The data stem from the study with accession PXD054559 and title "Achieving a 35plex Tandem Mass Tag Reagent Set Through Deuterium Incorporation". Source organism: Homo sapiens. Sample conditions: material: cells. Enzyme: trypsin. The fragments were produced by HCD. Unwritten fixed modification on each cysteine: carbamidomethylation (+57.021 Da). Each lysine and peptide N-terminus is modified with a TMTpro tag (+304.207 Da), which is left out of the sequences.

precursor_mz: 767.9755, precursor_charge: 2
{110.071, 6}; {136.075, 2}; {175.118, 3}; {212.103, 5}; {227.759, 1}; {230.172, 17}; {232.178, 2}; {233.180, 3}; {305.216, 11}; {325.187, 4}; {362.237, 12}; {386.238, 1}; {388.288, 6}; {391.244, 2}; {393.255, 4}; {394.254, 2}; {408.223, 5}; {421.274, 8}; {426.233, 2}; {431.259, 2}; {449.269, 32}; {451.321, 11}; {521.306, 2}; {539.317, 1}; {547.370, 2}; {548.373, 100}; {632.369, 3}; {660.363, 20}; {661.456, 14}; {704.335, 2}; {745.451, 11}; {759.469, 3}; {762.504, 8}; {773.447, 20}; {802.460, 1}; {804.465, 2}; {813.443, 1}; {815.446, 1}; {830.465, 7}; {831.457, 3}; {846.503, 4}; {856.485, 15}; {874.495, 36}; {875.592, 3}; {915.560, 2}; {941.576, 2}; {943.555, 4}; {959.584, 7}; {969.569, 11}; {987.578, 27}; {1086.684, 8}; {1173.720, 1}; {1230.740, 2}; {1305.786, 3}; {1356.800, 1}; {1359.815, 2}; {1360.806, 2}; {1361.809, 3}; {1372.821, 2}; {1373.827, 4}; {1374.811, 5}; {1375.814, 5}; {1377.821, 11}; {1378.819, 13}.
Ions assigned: y1+ +K = 451.321; y2+ +P = 548.373; y3+ +L = 661.456; y4+ +T = 762.504; y5+ +L = 875.592; y7+ +PN = 1086.684; y8+ +S = 1173.720; b1+ +G = 362.237; b2+ +S = 449.269; b4+ +PN = 660.363; b5+ +L = 773.447; b6+ +T = 874.495; b7+ +L = 987.578; b2-H2O+ = 431.259; b6-H2O+ = 856.485; b7-H2O+ = 969.569; a2+ = 421.274; a4+ = 632.369; a5+ = 745.451; a6+ = 846.503; a7+ = 959.584; precursor-NH3++ = 759.469; internal-PN = 212.103; internal-PNL = 325.187; internal-PNLT = 426.233; internal-PNLTL = 539.317; intact tag = 305.216
Ranking: {"GSPNLTLPK": "99%"}
Precursor mass error: -0.7 ppm
Matched intensity: 74%
Cleavages seen: 7 of 8
Protein match: Tyrosine-protein phosphatase non-receptor type 13 (PTPN13, Q12923)
Protein positions: 2031-2039
Taxon: Homo sapiens
Stretches of unproven order: P3-N4